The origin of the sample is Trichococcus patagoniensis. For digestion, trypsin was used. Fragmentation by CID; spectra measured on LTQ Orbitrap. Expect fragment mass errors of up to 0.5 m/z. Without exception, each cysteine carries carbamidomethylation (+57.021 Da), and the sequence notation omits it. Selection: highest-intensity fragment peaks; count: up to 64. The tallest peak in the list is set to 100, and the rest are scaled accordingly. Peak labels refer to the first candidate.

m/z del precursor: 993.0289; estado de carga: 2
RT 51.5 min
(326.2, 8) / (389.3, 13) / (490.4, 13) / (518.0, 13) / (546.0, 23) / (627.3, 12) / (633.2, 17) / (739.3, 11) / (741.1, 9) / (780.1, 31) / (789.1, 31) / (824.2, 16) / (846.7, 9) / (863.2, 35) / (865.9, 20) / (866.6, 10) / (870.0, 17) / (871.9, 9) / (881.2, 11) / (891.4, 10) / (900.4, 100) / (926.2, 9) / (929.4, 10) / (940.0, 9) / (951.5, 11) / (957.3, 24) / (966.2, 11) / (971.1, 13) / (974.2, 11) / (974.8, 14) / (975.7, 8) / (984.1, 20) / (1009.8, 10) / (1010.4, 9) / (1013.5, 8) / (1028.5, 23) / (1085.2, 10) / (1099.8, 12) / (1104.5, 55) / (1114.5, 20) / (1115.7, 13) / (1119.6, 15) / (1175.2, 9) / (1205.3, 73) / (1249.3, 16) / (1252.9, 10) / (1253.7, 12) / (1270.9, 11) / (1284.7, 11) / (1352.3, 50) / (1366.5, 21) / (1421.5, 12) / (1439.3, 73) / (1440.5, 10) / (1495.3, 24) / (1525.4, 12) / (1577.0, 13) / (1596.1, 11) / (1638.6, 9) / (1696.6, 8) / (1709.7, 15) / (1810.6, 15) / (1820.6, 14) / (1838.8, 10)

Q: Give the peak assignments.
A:
* 900.4 = y8+
* 957.3 = y9+
* 1104.5 = y10+
* 1205.3 = y11+
* 1352.3 = y12+
* 1439.3 = y13+
* 789.1 = y14++
* 824.2 = y15++
* 546.0 = b5+
* 633.2 = b6+
* 780.1 = b7+
* 881.2 = b8+
* 1028.5 = b9+
* 1085.2 = b10+
* 627.3 = b12++
* 1366.5 = b13+
* 1709.7 = b16+
* 1838.8 = b17+
* 1421.5 = y13-H2O+
* 863.2 = b8-H2O+
* 1010.4 = b9-H2O+
* 1820.6 = b17-H2O+
* 518.0 = a5+
* 984.1 = p-H2O++
* 1440.5 = y13+ isotope

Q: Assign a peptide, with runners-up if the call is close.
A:
1. (-17.03)-QLLAHSFTFGPAIETLEK 0.99

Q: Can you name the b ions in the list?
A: b5, b6, b7, b8, b9, b10, b12, b13, b16 and b17.

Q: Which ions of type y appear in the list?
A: y8, y9, y10, y11, y12, y13, y14 and y15.

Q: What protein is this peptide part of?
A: Septation ring formation regulator EzrA (ezrA, A0A2T5IR57), residues 156 to 173.

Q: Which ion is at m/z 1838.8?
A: Assignment for m/z 1838.8: b17+, i.e. the first 17 residues (QLLAHSFTFGPAIETLE), charge 1+.